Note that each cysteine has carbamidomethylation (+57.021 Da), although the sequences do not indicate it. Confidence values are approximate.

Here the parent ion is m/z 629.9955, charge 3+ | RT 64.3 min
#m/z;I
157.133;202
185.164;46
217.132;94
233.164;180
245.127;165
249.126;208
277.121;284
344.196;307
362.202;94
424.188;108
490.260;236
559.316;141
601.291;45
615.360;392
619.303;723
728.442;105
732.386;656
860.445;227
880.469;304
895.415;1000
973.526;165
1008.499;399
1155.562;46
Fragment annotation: 217.13 internal PF-CO | 245.13 internal PF | 249.13 internal LM[Dioxidation]-CO | 277.12 internal LM[Dioxidation] | 344.20 y3-H2O | 362.20 y3 | 424.19 internal FLM[Dioxidation] | 490.26 y4 | 601.29 y5-H2O | 619.30 y5 | 732.39 y6 | 880.47 b7 | 895.42 y7 | 1008.50 y8 | 1155.56 y9
Peptide matches:
1. FNKPFVFLM[Dioxidation]IEQNTK | probable, 90%
Formula: C88H134N20O24S | Calculated monoisotopic mass: 1886.9601 Da | Observed mass: 1886.965 Da | Residues the ladder does not order: F1-V6, N13-K15

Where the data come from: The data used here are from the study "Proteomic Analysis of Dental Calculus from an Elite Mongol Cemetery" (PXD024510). Sampled organism(s): Homo sapiens. Conditions of this sample: material: dental calculus (archaeological); extract: SP3 protein extraction, trypsin digest. Cleaved with trypsin. Measured on Q Exactive.